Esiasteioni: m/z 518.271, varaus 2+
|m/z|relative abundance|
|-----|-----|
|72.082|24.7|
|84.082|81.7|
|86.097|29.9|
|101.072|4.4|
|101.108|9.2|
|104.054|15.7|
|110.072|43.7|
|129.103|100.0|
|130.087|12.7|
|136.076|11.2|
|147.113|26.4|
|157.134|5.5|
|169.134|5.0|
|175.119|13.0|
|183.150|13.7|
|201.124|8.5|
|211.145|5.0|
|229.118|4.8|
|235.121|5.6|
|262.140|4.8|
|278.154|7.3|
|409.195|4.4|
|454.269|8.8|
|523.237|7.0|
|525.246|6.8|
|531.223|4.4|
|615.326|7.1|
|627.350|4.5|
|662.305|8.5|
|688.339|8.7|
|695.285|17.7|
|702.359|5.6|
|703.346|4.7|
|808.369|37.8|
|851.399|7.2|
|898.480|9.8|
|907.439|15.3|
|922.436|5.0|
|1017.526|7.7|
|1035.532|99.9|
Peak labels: 147.113 -> y1 +K | 278.154 -> y2 +M | 409.195 -> y3 +M | 523.237 -> y4 +N | 695.285 -> y6 +GD | 808.369 -> y7 +I | 907.439 -> y8 +V | 627.350 -> b6 | 129.103 -> y1-H2O | 130.087 -> y1-NH3 | 211.145 -> b2-NH3 | 101.108 -> a1 | 1035.532 -> precursor | 72.082 -> V immonium | 84.082 -> K-NH3 immonium | 86.097 -> L/I immonium | 104.054 -> M immonium
Call: KVIGDNMMK
Confidence: 0.99
Modifications: none | Calculated mass: 1034.5253 Da | Matched intensity: 71% | Cleavages seen: 7 of 8 | Protein: Dihydrolipoamide acetyltransferase component of pyruvate dehydrogenase complex (dlaT, A0ABY3Z7Y8) | Protein positions: 382-390 | Protein's organism: Streptomyces rimosus | Order not fixed by the main ion series: G4-D5

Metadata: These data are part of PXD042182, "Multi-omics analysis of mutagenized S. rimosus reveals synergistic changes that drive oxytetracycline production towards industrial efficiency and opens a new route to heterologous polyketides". Organism: Streptomyces rimosus subsp. rimosus. The sample: material: cells. Protease for the digest: trypsin. Mass spectrometer: Q Exactive HF. Peaks come from MaxQuant's processed lists, in which most multiply charged fragments are given as 1+.